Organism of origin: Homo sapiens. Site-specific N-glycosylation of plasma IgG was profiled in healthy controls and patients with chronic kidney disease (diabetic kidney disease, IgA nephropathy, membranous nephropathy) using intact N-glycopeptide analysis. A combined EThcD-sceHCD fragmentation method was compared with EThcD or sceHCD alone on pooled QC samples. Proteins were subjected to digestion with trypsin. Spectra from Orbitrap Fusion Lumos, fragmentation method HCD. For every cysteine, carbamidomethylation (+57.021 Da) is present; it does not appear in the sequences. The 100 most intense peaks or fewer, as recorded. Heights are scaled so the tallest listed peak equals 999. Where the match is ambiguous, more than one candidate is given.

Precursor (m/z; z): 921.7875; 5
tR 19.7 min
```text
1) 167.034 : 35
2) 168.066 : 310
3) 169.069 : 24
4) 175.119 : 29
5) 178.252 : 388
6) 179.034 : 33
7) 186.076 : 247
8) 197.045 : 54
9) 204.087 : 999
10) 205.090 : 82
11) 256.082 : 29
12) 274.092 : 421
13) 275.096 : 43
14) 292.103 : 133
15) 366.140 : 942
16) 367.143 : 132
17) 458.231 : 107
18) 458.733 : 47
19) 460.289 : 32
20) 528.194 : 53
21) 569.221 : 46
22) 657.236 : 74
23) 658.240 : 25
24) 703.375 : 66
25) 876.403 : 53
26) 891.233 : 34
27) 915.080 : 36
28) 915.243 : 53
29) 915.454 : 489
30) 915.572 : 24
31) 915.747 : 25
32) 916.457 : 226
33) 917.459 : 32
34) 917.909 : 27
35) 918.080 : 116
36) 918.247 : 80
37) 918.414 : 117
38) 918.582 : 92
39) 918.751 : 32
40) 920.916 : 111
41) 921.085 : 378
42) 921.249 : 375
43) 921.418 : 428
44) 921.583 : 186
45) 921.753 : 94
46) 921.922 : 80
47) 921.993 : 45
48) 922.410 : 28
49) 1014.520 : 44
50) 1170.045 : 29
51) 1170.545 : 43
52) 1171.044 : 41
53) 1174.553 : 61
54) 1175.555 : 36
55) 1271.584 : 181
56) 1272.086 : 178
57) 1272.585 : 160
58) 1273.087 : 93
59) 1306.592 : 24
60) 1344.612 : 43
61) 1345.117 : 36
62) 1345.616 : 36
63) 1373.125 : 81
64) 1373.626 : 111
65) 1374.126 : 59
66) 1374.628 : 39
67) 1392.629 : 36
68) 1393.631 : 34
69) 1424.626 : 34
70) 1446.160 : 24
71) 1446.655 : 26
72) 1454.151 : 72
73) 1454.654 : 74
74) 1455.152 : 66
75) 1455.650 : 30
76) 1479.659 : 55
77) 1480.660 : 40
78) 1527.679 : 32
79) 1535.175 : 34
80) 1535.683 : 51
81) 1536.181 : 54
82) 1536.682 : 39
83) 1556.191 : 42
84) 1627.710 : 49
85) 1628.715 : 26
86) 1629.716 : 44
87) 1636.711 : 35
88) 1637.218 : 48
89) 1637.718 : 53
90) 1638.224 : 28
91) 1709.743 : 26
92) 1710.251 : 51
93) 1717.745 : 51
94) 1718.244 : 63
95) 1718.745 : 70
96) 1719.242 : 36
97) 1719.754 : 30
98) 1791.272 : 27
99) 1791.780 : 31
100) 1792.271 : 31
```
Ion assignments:
ion	m/z
y1	175.119
y4	460.289
y6	703.375
y8	915.454
y8++	458.231
y9	1014.520
y10	1174.553
y12	1392.629
y13	1479.659
b13	1424.626
b15	1636.711
oxonium HexNAc-2H2O	168.066
oxonium HexNAc-H2O	186.076
oxonium HexNAc	204.087
oxonium HexHexNAc	366.140
oxonium Hex2HexNAc	528.194
Y0++	1170.045
Y1++	1271.584
Y1+Fuc++	1344.612
Y2++	1373.125
Y3++	1454.151
Y4++	1535.175
oxonium HexNAc-2H2O iso1	169.069
oxonium HexNAc iso1	205.090
oxonium HexHexNAc iso1	367.143
y8++ iso1	458.733
y8 iso1	916.457
y8 iso2	917.459
Y0++ iso1	1170.545
Y0++ iso2	1171.044
y10 iso1	1175.555
Y1++ iso1	1272.086
Y1++ iso2	1272.585
Y1++ iso3	1273.087
Y1+Fuc++ iso1	1345.117
Y1+Fuc++ iso2	1345.616
Y2++ iso1	1373.626
Y2++ iso2	1374.126
Y2++ iso3	1374.628
y12 iso1	1393.631
Y3++ iso1	1454.654
Y3++ iso2	1455.152
Y3++ iso3	1455.650
y13 iso1	1480.660
Y4++ iso1	1535.683
Y4++ iso2	1536.181
Y4++ iso3	1536.682
b15 iso1	1637.718
Proposed sequence: GLTFQQNASSMCVPDQDTAIR with an N-glycan of about 2264 Da, composition not settled, taking the precursor as the M+2 isotope peak
Est. probability: 90%
Other possibilities: -